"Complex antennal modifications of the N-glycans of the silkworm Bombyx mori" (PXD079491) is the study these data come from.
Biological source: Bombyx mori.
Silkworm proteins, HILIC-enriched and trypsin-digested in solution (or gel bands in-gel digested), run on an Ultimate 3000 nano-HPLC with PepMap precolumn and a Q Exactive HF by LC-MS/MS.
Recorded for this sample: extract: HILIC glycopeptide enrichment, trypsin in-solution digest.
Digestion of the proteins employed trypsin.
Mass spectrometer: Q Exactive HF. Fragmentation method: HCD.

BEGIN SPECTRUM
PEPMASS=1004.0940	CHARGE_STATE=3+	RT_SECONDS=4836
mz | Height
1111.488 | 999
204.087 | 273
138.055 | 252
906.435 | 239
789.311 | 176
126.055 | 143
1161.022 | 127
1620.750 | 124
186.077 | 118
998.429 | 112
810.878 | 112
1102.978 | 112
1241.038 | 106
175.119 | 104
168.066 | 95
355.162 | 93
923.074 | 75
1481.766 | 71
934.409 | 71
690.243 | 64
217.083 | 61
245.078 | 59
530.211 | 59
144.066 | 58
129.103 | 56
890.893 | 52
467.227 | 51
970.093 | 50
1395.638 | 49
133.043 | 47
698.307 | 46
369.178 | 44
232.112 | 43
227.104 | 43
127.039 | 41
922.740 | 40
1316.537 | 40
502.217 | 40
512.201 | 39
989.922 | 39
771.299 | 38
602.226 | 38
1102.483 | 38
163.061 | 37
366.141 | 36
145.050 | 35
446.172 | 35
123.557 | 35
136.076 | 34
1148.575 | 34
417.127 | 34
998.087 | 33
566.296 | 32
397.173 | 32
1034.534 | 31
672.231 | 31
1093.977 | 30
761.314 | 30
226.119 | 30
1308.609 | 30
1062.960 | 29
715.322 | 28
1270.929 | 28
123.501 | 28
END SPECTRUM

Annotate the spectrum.
y1 175.119
y3 467.227
y4 566.296
y7 906.435
y8 1034.534
y9 1148.575
y10 1308.609
y11 1395.638
y13 1620.750
y13^2 810.878
y14^2 890.893
y15^2 934.409
y17^2 1062.960
y18^2 1111.488
y19^2 1161.022
y20^2 1241.038
y23^3 922.740
b2 245.078
b4 417.127
b5 530.211
b6 690.243
b7 789.311
y16-17^2 989.922
y18-18^2 1102.483
y18-17^2 1102.978
b5-18 512.201
b6-18 672.231
b7-18 771.299
a2 217.083
a5 502.217
a7 761.314
prec-18^3 998.087
PQ internal 226.119
PE internal 227.104
PEQ internal 355.162
N[+0.9840]GLC[+57.0215] internal 446.172
PEQSC[+57.0215] internal 602.226
PQSC[+57.0215]NK internal 715.322
C(cam) immonium 133.043
Y immonium 136.076
y23^3 iso1 923.074
prec-18^3 iso1 998.429

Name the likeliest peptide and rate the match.
- DEN[+0.9840]GLC[+57.0215]VPEQSC[+57.0215]PQSC[+57.0215]NKPNEVYER, probability 95%